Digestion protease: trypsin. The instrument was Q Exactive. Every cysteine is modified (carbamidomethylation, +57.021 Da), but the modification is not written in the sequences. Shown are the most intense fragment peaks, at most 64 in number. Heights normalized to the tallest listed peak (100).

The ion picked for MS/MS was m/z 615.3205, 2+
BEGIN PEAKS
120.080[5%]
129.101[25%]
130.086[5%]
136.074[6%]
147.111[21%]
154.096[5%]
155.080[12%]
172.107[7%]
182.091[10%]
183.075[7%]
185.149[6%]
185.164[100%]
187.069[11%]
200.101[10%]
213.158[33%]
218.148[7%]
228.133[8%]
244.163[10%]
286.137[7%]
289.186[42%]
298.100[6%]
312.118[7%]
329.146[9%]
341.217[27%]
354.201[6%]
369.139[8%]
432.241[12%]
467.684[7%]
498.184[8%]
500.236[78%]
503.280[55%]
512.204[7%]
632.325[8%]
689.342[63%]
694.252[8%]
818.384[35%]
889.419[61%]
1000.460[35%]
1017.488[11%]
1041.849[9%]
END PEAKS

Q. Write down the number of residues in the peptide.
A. Residues: 12.

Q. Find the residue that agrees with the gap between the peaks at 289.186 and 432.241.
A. Gap of 143.055 observed, consistent with residue mass 143.058 for glutamate (E) with methylation.

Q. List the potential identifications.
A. IVQAEGEAE(me)AAK (confidence 90%)

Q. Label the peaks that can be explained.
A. 129.101: y1-H2O, 130.086: y1-NH3, 147.111: y1, 172.107: int. QA-CO, 185.164: a2, 187.069: int. EG, 200.101: int. QA, 213.158: b2, 218.148: y2, 228.133: int. VQ, 286.137: int. AE(me)A, 289.186: y3, 329.146: int. QAE, 341.217: b3, 432.241: y4, 500.236: y10-H2O++, 503.280: y5, 632.325: y6, 689.342: y7, 818.384: y8, 889.419: y9, 1000.460: y10-NH3, 1017.488: y10

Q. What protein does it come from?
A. Prohibitin-2 (PHB2, Q99623, Homo sapiens), residues 225 to 236.

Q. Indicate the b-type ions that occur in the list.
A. b2 and b3.